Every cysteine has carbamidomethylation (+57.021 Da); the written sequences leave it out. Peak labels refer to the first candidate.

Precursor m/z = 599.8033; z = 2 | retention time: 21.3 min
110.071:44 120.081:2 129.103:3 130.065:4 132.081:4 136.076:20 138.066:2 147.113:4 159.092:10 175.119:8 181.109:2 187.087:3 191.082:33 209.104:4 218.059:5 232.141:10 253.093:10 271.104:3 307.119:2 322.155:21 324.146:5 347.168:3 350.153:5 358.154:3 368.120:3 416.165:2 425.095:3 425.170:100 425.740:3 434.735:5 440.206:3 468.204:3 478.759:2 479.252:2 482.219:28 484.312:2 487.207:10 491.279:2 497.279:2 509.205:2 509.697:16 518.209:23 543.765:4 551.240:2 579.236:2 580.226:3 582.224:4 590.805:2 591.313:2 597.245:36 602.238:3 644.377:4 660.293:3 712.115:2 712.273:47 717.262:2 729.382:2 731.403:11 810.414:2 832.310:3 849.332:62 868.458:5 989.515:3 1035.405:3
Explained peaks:
175.12: y1
232.14: y2
347.17: y3
644.38: y6
731.40: y7
868.46: y8
434.74: y8++
491.28: y9++
218.06: b2
468.20: b4
440.21: a4
590.81: p-H2O++
110.07: imm. H
591.31: p-H2O++ isotope
Putative IDs:
1. GCLHSAILN[+0.9840]GR: 70%
2. something else: 30%

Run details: Source organism: Mus musculus. Protein digestion was performed with trypsin. Recorded with HCD fragmentation (instrument: Orbitrap Exploris 480).